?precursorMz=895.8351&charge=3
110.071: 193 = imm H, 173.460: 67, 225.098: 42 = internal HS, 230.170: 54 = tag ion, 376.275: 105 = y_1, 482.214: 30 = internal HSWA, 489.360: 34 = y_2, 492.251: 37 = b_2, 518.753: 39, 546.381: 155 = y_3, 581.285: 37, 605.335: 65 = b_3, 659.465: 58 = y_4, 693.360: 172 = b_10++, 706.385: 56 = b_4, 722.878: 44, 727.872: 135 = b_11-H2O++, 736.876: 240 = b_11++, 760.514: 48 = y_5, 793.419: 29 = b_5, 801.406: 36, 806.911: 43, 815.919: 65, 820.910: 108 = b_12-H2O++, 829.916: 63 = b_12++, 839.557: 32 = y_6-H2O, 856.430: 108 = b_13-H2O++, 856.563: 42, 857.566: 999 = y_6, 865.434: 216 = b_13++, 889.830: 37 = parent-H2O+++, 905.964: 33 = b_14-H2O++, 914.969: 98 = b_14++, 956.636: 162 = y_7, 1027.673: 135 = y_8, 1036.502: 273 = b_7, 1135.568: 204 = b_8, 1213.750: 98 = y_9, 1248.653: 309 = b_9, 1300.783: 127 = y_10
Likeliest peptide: (tmt)-MMITSQDVLHSWAVPTLGLK(tmt) - 99%
Share of listed intensity explained: 92% | Bonds covered: 17 of 19 | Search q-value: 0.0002 | Protein: Cytochrome c oxidase subunit 2 (MT-CO2, P00403) | Residues: 152-171 | Protein's organism: Homo sapiens | Observed mass: 2684.483 Da | Residues whose order the peaks leave open: M1-M2, Q6-D7

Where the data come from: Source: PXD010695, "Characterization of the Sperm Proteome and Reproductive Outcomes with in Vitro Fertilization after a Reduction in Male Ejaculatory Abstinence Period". Species sampled: Homo sapiens. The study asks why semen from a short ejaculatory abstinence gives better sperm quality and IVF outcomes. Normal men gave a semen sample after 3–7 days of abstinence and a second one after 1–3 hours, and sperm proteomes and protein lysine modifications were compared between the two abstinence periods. The sample: material: sperm from semen; clinical group: normal. Proteins were subjected to digestion with trypsin. Mass spectrometer: Orbitrap Fusion. Fragmentation method: HCD.